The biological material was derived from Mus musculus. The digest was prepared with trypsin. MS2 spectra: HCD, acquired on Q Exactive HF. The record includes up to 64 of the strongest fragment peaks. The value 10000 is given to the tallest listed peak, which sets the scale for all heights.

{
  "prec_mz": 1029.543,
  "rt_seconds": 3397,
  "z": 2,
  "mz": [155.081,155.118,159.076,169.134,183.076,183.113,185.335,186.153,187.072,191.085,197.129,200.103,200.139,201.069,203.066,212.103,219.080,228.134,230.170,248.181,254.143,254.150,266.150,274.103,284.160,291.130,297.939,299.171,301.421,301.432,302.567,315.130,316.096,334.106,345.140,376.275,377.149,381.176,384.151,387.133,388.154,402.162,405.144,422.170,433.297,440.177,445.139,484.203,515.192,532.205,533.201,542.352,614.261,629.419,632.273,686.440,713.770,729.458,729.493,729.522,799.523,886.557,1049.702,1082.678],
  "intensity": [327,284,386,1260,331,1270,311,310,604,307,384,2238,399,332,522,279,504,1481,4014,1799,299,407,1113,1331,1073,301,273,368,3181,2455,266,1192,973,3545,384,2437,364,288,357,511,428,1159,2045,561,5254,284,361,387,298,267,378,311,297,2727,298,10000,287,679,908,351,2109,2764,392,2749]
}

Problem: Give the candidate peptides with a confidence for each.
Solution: MSDAQVQTDPVSIGPVGK(tmt)
Match confidence: confident, 99%
Alternative assignments: n/a

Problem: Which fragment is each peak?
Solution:
| m/z | ion |
|---|---|
| 155.081 | internal GP |
| 159.076 | internal DA-CO |
| 169.134 | internal PV-CO |
| 187.072 | internal DA |
| 191.085 | a_2 |
| 197.129 | internal PV |
| 200.103 | internal AQ |
| 200.139 | internal QV-CO |
| 201.069 | b_2-H2O |
| 203.066 | internal SD |
| 219.080 | b_2 |
| 228.134 | internal QV |
| 230.170 | tag ion |
| 254.150 | internal GPV |
| 266.150 | internal PVS-H2O |
| 274.103 | internal SDA |
| 284.160 | internal PVS |
| 299.171 | internal AQV |
| 315.130 | internal DAQ |
| 316.096 | b_3-H2O |
| 334.106 | b_3 |
| 345.140 | internal QTD |
| 376.275 | y_1 |
| 377.149 | a_4 |
| 387.133 | b_4-H2O |
| 402.162 | internal SDAQ |
| 405.144 | b_4 |
| 433.297 | y_2 |
| 515.192 | b_5-H2O |
| 533.201 | b_5 |
| 614.261 | b_6-H2O |
| 629.419 | y_4 |
| 632.273 | b_6 |
| 686.440 | y_5 |
| 799.523 | y_6 |
| 886.557 | y_7 |
| 1082.678 | y_9 |

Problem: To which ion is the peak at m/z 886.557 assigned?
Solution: The ion y_7 accounts for m/z 886.557: the last 7 residues (SIGPVGK), charge 1+.

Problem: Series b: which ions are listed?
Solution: b2, b3, b4, b5 and b6.